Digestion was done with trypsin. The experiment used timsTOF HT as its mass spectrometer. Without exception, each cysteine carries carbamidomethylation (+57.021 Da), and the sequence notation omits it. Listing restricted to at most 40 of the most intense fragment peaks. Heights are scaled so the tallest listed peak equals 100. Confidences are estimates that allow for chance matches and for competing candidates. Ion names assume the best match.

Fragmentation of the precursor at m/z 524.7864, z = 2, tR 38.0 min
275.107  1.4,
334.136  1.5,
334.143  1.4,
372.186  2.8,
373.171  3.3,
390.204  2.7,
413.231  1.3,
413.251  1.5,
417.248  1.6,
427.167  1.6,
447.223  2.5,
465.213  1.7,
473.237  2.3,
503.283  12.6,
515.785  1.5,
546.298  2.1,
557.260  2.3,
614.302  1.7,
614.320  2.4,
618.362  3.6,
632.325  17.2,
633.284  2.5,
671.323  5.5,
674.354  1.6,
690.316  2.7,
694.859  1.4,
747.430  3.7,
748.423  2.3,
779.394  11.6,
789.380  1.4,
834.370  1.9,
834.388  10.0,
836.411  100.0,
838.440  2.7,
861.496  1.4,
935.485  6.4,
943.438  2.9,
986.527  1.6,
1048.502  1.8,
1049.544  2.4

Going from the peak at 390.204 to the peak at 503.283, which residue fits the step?
The step is 113.079; leucine or isoleucine (L/I) has residue mass 113.084 and matches it.

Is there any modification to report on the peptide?
No, none to report.

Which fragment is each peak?
y3 390.204; y4 503.283; y5 632.325; y6 779.394; y7 836.411; y8 935.485; b4 417.248; b5 546.298; y3-H2O 372.186; y3-NH3 373.171; y5-H2O 614.320; precursor-H2O 2+ 515.785; GFEL internal 447.223

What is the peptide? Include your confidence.
LVGFELQDK, confident, 99%

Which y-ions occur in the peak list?
y3, y4, y5, y6, y7 and y8.